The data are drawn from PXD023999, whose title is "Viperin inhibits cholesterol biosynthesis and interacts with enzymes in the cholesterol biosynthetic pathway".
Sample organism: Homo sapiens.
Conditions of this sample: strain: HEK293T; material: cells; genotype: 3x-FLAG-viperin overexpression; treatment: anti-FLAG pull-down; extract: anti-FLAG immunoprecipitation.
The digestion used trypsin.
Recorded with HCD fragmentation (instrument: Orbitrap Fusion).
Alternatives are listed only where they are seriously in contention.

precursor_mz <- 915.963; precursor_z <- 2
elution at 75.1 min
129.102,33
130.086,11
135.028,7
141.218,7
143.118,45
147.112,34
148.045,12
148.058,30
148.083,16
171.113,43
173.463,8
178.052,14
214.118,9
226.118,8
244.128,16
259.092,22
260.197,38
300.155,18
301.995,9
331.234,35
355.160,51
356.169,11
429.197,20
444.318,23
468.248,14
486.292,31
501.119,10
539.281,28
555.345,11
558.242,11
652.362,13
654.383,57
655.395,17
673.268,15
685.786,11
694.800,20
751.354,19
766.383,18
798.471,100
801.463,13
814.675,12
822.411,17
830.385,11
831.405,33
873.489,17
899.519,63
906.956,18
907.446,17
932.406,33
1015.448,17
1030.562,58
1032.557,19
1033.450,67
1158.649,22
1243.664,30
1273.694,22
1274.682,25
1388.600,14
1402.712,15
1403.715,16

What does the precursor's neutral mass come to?
From (m/z − 1.00728) × 2 we get 1829.911 Da.

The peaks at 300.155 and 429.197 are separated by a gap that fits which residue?
The interval measures 129.042 and matches glutamate (E), residue mass 129.043.

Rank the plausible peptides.
AVEEEDKMTPEQLAIK - almost certain

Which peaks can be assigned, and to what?
y1-H2O at 129.102 | y1-NH3 at 130.086 | a2 at 143.118 | y1 at 147.112 | b2 at 171.113 | int DK at 244.128 | int EE at 259.092 | y2 at 260.197 | b3 at 300.155 | y3 at 331.234 | int PEQ at 355.160 | b4 at 429.197 | y4 at 444.318 | int PEQL at 468.248 | int PEQLA at 539.281 | y5-NH3 at 555.345 | b5 at 558.242 | int PEQLAI at 652.362 | b6 at 673.268 | b12-NH3++ at 685.786 | y13++ at 766.383 | y7 at 798.471 | y8 at 899.519 | p-H2O++ at 906.956 | p-NH3++ at 907.446 | b8 at 932.406 | b9-H2O at 1015.448 | y9 at 1030.562 | b9 at 1033.450 | y10 at 1158.649 | y12 at 1402.712 | y12 isotope at 1403.715

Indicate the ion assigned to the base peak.
The m/z 798.471 peak is y7, meaning the last 7 residues (PEQLAIK), charge 1+.